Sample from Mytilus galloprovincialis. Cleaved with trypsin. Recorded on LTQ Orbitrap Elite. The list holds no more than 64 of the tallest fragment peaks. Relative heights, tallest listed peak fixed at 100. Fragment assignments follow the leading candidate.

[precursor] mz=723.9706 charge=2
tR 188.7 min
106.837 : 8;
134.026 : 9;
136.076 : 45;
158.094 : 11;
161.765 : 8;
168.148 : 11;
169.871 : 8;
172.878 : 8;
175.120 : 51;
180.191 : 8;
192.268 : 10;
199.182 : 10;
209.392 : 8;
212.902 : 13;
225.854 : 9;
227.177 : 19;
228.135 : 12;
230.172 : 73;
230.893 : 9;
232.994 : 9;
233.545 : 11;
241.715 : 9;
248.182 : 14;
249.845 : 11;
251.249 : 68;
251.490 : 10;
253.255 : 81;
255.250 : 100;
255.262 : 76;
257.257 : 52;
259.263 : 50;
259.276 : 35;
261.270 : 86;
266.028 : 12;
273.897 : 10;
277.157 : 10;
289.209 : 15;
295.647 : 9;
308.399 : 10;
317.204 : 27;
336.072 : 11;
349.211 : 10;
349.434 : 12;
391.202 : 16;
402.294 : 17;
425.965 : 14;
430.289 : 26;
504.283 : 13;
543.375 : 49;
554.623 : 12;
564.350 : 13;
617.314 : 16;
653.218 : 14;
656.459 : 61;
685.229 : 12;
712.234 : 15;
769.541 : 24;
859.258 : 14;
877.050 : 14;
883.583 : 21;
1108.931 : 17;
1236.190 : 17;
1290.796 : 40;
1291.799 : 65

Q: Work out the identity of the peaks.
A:
* 175.12 = y(1)
* 564.35 = y(4)
* 317.20 = b(1)
* 430.29 = b(2)
* 543.38 = b(3)
* 656.46 = b(4)
* 769.54 = b(5)
* 883.58 = b(6)
* 158.09 = y(1)-NH3
* 289.21 = a(1)
* 402.29 = a(2)
* 391.20 = internal-LNY
* 504.28 = internal-LLNY
* 136.08 = imm. Y
* 230.17 = intact tag

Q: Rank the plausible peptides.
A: [TMT6plex]-SLLLLNYLIR
Est. probability: 99%
Also possible: none

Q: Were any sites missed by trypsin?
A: No site was missed.

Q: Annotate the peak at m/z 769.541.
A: m/z 769.541 is labelled b(5), which refers to the first 5 residues (SLLLL), charge 1+.